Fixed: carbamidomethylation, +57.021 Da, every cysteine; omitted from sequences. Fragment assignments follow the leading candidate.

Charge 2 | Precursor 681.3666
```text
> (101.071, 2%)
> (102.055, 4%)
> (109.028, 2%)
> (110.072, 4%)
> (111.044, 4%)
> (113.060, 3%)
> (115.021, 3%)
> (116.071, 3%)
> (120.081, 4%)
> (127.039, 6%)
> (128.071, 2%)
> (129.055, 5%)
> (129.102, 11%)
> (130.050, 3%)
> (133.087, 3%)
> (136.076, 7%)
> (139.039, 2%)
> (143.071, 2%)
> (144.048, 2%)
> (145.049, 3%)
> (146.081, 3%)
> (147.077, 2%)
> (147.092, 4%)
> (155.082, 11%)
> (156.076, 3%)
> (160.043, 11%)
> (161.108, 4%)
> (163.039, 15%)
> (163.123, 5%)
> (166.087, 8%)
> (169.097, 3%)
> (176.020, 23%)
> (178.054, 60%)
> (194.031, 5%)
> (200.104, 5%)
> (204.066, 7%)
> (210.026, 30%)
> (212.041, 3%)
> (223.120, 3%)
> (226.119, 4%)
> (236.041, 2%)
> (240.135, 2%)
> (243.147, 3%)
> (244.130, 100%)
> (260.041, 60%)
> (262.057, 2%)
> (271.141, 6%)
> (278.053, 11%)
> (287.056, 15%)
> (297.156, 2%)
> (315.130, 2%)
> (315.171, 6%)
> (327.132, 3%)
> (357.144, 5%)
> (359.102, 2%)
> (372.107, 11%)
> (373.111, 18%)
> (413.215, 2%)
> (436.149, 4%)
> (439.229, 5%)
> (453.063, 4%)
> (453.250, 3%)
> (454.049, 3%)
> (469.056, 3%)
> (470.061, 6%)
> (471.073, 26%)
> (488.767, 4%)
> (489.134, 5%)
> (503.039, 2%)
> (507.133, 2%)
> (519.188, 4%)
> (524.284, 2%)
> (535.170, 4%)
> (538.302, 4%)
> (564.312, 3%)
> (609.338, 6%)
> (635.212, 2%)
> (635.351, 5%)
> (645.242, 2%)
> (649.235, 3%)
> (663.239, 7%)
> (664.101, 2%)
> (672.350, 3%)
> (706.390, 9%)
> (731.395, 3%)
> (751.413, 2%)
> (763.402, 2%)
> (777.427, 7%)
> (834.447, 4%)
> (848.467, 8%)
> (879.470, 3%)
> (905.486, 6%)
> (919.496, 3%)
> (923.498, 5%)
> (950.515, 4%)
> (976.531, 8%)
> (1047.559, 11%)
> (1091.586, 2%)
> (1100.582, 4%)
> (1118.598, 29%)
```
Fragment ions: 147.08 -> y2 +GA, 244.13 -> y3 +P, 315.17 -> y4 +A, 923.50 -> y12, 1091.59 -> y14 +PA, 200.10 -> b3 +AGA, 271.14 -> b4 +A, 439.23 -> b6 +PA, 706.39 -> b9 +PGL, 834.45 -> b11 +GA, 905.49 -> b12 +A, 976.53 -> b13 +A, 1047.56 -> b14 +A, 1118.60 -> b15 +A, 226.12 -> y3-H2O, 297.16 -> y4-H2O, 1100.58 -> b15-H2O, 101.07 -> a2, 243.15 -> a4, 240.14 -> internal AAP
Best match: AGAAPAPGLGAAAAAPGA
Confidence: 99%
Error: +6.4 ppm | Share of listed intensity explained: 28% | Bond coverage: 10 of 17 | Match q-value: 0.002 | Protein match: Beta-1,3-N-acetylglucosaminyltransferase lunatic fringe (LFNG, Q8NES3) | Protein positions: 49-66 | Taxon: Homo sapiens | Observed mass: 1360.719 Da | Stretches of unproven order: A1-A3, P5-A6, P7-L9, G10-A11, G17-A18

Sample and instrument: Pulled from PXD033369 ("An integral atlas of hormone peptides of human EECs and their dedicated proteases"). The sample originates from Homo sapiens. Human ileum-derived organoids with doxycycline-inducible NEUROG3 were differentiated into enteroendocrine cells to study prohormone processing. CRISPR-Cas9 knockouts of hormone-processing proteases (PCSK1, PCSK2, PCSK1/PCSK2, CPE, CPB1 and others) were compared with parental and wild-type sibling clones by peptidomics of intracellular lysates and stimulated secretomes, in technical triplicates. The sample: genotype: CPE knockout. The experiment did not involve protease digestion of the sample. What were the spectra measured on? Orbitrap Exploris 480.